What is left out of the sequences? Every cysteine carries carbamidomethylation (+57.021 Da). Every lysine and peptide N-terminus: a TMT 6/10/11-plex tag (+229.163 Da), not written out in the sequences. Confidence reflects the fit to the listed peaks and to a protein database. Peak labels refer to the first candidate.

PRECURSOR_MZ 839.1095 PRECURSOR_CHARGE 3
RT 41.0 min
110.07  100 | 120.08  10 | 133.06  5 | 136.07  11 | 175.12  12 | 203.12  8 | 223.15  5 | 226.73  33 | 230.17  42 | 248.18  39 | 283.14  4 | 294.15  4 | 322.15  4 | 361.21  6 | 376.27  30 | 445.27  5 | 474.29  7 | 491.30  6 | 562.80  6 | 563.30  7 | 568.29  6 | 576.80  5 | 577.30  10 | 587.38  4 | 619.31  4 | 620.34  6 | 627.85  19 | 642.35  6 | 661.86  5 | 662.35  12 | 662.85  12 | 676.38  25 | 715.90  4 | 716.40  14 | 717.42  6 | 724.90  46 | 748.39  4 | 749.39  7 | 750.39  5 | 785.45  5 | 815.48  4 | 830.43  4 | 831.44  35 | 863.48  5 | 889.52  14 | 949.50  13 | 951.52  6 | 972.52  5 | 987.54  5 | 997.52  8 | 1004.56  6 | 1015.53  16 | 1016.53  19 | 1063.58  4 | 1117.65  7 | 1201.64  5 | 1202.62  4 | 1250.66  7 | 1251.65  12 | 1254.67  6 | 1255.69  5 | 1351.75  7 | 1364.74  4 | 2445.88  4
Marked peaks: 110.07: immonium H | 230.17: intact tag | 831.44: b_5+ | 376.27: y_1+ | 1016.53: b_7+ iso1 | 1015.53: b_7+ | 949.50: y_6+ | 997.52: b_7-H2O+ | 749.39: y_4+ | 474.29: b_2+ | 1250.66: y_9+ | 620.34: y_3+ | 361.21: b_1+ | 491.30: y_2+ | 750.39: y_4+ iso1 | 661.86: b_10++ | 576.80: b_8++ | 987.54: a_7+ | 322.15: int(PSH) | 587.38: b_3+
Best candidate: MLLEDPSHIGMISLEEDK - 80%; or MLLEDPSHLGMISLEEDK - 20%
Mass alone cannot separate the I and L versions.

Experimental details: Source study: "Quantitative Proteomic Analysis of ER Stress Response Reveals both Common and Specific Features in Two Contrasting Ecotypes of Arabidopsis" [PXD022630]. Organism: Arabidopsis thaliana. The digesting enzyme was trypsin. Mass spectrometer Q Exactive, fragmentation HCD.